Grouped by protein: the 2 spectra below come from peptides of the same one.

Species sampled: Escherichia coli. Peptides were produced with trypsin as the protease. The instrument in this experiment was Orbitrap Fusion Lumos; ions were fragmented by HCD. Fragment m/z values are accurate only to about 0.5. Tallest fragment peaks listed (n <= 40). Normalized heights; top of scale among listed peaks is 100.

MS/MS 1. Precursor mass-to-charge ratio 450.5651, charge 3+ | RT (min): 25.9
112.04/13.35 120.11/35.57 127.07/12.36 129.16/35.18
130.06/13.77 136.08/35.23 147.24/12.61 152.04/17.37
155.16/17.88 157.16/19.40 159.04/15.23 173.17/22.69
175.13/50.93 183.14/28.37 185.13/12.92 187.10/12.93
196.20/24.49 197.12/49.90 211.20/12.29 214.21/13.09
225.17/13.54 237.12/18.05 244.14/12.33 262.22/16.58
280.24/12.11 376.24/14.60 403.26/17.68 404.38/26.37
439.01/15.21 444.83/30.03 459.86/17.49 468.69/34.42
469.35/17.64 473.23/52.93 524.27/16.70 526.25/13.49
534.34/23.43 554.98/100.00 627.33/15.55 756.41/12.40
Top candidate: QLGDETFRLDR
Confidence in the match: 99%
Ions assigned:
112.04/13.35[none] 120.11/35.57[imm. F] 127.07/12.36[none] 129.16/35.18[none]
130.06/13.77[none] 136.08/35.23[none] 147.24/12.61[none] 152.04/17.37[none]
155.16/17.88[none] 157.16/19.40[y1-H2O] 159.04/15.23[none] 173.17/22.69[none]
175.13/50.93[y1] 183.14/28.37[none] 185.13/12.92[none] 187.10/12.93[none]
196.20/24.49[none] 197.12/49.90[none] 211.20/12.29[none] 214.21/13.09[a2]
225.17/13.54[b2-NH3] 237.12/18.05[none] 244.14/12.33[none] 262.22/16.58[none]
280.24/12.11[y4(2+)] 376.24/14.60[none] 403.26/17.68[y3] 404.38/26.37[y6(2+)]
439.01/15.21[none] 444.83/30.03[parent-H2O(3+)] 459.86/17.49[none] 468.69/34.42[y7(2+)]
469.35/17.64[none] 473.23/52.93[none] 524.27/16.70[none] 526.25/13.49[none]
534.34/23.43[none] 554.98/100.00[y9(2+)] 627.33/15.55[none] 756.41/12.40[none]

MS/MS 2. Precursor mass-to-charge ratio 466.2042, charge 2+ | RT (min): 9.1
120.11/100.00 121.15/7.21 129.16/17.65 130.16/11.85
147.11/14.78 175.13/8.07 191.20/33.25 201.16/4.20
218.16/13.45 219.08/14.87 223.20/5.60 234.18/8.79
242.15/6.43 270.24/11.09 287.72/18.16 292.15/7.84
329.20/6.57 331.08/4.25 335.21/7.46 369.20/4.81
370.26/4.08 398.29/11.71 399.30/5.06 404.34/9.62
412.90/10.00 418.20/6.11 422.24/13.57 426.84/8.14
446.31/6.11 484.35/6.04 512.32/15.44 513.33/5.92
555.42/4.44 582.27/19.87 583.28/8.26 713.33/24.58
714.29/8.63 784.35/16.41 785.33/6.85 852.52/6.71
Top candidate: FAMC(+57.02)STSK
Confidence in the match: 99%
Ions assigned:
120.11/100.00[none] 121.15/7.21[none] 129.16/17.65[y1-H2O] 130.16/11.85[none]
147.11/14.78[y1] 175.13/8.07[none] 191.20/33.25[a2] 201.16/4.20[b2-H2O]
218.16/13.45[none] 219.08/14.87[b2] 223.20/5.60[none] 234.18/8.79[y2]
242.15/6.43[none] 270.24/11.09[none] 287.72/18.16[none] 292.15/7.84[none]
329.20/6.57[none] 331.08/4.25[none] 335.21/7.46[y3] 369.20/4.81[none]
370.26/4.08[none] 398.29/11.71[none] 399.30/5.06[none] 404.34/9.62[none]
412.90/10.00[none] 418.20/6.11[none] 422.24/13.57[y4] 426.84/8.14[none]
446.31/6.11[none] 484.35/6.04[none] 512.32/15.44[none] 513.33/5.92[none]
555.42/4.44[none] 582.27/19.87[y5] 583.28/8.26[y5 13C] 713.33/24.58[y6]
714.29/8.63[y6 13C] 784.35/16.41[y7] 785.33/6.85[b7] 852.52/6.71[none]

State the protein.
Beta-lactamase (blaCTX-M-15, A0A348AW30).

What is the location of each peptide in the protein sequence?
FAMCSTSK (69-76), QLGDETFRLDR (157-167).

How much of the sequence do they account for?
7% (19 of 291 residues).